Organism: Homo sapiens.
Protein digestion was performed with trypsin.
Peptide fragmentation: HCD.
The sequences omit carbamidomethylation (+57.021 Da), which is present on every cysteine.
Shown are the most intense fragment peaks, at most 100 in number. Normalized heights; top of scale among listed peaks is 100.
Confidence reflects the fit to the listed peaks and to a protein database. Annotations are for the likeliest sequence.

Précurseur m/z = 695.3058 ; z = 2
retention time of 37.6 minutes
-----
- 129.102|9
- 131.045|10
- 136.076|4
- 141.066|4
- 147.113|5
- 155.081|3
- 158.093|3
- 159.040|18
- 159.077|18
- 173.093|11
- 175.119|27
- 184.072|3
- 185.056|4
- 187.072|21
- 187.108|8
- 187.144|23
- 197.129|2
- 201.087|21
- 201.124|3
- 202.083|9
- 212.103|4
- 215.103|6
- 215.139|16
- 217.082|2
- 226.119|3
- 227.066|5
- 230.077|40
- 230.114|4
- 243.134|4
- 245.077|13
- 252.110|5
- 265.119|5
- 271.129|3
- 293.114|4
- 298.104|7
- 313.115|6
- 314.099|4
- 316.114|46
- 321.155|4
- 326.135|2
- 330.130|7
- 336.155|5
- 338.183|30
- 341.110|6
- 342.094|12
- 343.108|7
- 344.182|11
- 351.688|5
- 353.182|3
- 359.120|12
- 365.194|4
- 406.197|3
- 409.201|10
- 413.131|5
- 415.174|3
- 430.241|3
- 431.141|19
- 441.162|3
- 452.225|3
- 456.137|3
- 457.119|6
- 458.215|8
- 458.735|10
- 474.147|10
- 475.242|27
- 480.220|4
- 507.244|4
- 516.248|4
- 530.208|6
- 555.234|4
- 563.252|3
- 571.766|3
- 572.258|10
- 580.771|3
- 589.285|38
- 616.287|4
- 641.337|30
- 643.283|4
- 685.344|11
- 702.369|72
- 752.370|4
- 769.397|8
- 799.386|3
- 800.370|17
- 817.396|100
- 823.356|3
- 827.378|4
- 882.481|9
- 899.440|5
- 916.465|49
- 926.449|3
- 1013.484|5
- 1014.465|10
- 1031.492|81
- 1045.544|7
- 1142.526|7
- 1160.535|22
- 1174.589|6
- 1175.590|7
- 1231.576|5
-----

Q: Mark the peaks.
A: y1 +R (175.119), y2 +Y (338.183), y3 +H (475.242), y4 +N (589.285), y5 +L (702.369), y5(2+) (351.688), y6 +D (817.396), y6(2+) (409.201), y7 +V (916.465), y7(2+) (458.735), y8 +D (1031.492), y8(2+) (516.248), y9 +E (1160.535), y9(2+) (580.771), y10 +A (1231.576), y10(2+) (616.287), b1 +(carb)-D (159.040), b2 +A (230.077), b3 +E (359.120), b4 +D (474.147), y1-NH3 (158.093), y2-NH3 (321.155), y3-NH3 (458.215), y4-NH3 (572.258), y5-NH3 (685.344), y6-H2O (799.386), y6-NH3 (800.370), y7-NH3 (899.440), y8-H2O (1013.484), y8-NH3 (1014.465), y8-H2O(2+) (507.244), y9-H2O (1142.526), y9-H2O(2+) (571.766), b3-H2O (341.110), b4-H2O (456.137), a1 (131.045), a2 (202.083), int(AE-CO) (173.093), int(DV-CO) (187.108), int(AE) (201.087), int(DV) (215.103), int(ED-CO) (217.082), int(ED-H2O) (227.066), int(ED) (245.077), int(NH) (252.110), int(AED-H2O) (298.104), int(AED) (316.114), int(DVD) (330.130), int(LNH) (365.194), int(NHY) (415.174), int(DLNH) (480.220), immonium Y (136.076)

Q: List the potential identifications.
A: (carb)-DAEDVDLNHYR - near certain

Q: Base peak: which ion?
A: For m/z 817.396, the assignment is y6: the last 6 residues (DLNHYR), charge 1+.

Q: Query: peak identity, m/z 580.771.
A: Ion: y9(2+). m/z: 580.771. Corresponds to the last 9 residues (EDVDLNHYR), charge 2+.

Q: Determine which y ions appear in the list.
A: y1, y2, y3, y4, y5, y6, y7, y8, y9 and y10.

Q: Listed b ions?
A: b1, b2, b3 and b4.